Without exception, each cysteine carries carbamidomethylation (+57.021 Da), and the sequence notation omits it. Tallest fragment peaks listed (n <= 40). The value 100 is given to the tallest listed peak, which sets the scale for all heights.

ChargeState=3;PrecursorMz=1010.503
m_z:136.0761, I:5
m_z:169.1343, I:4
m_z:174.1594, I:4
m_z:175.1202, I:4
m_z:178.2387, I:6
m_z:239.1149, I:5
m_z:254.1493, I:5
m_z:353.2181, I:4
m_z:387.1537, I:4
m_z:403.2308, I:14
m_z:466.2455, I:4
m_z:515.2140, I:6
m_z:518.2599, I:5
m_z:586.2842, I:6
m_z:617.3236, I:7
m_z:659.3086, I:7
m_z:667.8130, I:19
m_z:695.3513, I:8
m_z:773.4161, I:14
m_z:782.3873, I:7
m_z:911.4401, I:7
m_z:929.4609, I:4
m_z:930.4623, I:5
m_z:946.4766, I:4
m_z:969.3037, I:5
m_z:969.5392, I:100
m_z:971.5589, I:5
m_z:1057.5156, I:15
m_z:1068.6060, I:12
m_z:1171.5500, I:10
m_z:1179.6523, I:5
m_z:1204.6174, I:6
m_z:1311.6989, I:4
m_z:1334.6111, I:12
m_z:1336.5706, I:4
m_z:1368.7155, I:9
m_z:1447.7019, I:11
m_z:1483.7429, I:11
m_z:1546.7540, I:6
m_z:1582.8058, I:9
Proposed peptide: HTVQTQSFQNYIVDGDQVPVGVVDVER (0.99)
Modified residues: none
Elemental formula: C132H205N37O45
Calculated monoisotopic mass: 3028.4890 Da
Protein match: Moesin/ezrin/radixin homolog 1 (frm-1, G5EEG8)
Protein's organism: Caenorhabditis elegans
Measured neutral mass: 3028.487 Da
Residues whose order the peaks leave open: H1-T2, V3-Q4, T5-Q6, D16-Q17, P19-V20, G21-V22, V25-E26
Assignments: immonium Y at 136.0761 | y1 at 175.1202 | b2 at 239.1149 | internal PVG at 254.1493 | internal VPVG at 353.2181 | internal VDGD at 387.1537 | y3 at 403.2308 | b4 at 466.2455 | y4 at 518.2599 | b10^2 at 586.2842 | y5 at 617.3236 | b11-17^2 at 659.3086 | b11^2 at 667.8130 | b6 at 695.3513 | y7 at 773.4161 | b7 at 782.3873 | b8-18 at 911.4401 | b8 at 929.4609 | y9 at 969.5392 | b9 at 1057.5156 | y10 at 1068.6060 | b10 at 1171.5500 | y11-17 at 1179.6523 | y12 at 1311.6989 | b11 at 1334.6111 | y13 at 1368.7155 | b12 at 1447.7019 | y14 at 1483.7429 | b13 at 1546.7540 | y15 at 1582.8058

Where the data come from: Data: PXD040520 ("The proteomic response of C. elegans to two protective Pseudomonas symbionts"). Sample source (organism): Caenorhabditis elegans. The sample: material: whole body; genotype: wild type; treatment: Pseudomonas lurida MYb11; time: 12 h post L4 (young adult); medium: peptone-free medium plates. The enzyme used for digestion was trypsin. Instrument: Orbitrap Fusion Lumos (fragmentation by HCD).